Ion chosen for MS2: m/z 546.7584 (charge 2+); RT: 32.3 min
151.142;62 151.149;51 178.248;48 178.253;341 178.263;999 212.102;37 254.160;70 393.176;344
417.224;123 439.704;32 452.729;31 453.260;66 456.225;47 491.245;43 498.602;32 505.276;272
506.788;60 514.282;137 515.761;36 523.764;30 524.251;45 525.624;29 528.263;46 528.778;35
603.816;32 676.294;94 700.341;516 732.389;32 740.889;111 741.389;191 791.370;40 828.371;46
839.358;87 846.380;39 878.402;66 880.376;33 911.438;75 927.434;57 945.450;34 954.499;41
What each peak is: 393.176 (y_3 +PNY); 676.294 (y_6 +PGE); 839.358 (y_7 +Y); 254.160 (b_2 +RP); 417.224 (b_3 +Y); 514.282 (b_4 +P); 700.341 (b_6 +GE); 911.438 (b_8 +PN); 456.225 (b_8++)
Top candidate: RPYPGEPNY (prob. 99%)
Monoisotopic mass: 1091.5036 Da
Precursor mass error: -1.2 ppm
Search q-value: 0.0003
Protein match: Zinc finger MIZ domain-containing protein 1 (ZMIZ1, Q9ULJ6)
Protein positions: 405-413
Precursor neutral mass: 1091.502 Da

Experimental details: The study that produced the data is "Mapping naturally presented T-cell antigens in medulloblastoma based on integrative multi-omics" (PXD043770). Sampled organism(s): Homo sapiens. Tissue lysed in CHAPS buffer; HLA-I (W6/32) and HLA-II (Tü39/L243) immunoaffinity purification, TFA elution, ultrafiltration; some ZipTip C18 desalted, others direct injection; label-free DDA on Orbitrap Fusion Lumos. Conditions of this sample: material: brain tumor tissue; clinical group: medulloblastoma; extract: HLA class I immunoprecipitation (W6/32). Sample preparation did not include digestion with a protease. Spectra were acquired by CID fragmentation; the instrument was Orbitrap Fusion Lumos.